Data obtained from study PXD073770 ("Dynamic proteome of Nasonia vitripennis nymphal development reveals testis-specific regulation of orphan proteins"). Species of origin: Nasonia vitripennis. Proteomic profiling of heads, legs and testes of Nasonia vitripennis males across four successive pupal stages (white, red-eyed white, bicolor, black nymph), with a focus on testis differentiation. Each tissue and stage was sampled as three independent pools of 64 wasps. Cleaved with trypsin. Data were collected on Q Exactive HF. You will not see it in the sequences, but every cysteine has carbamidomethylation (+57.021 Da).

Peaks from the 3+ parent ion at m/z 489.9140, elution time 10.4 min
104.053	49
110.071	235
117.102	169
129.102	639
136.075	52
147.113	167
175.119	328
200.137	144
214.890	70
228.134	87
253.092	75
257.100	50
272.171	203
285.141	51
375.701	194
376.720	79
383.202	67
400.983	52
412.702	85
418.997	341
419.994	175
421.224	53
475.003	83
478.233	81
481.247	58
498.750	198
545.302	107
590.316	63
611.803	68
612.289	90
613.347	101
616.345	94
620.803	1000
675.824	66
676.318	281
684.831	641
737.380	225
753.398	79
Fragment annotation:
- 175.119: y1 +R
- 545.302: y4 +LQE
- 616.345: y5 +A
- 753.398: y6 +H
- 620.803: y10++
- 684.831: y11++ +Q
- 228.134: b2 +VQ
- 611.803: y10-H2O++
- 612.289: y10-NH3++
- 675.824: y11-H2O++
- 676.318: y11-NH3++
- 200.137: a2
- 253.092: DH internal
- 110.071: H immonium
Putative peptide: VQSERDHALQER 0.99
Modifications: none
Matched intensity: 50%
Bond coverage: 6 of 11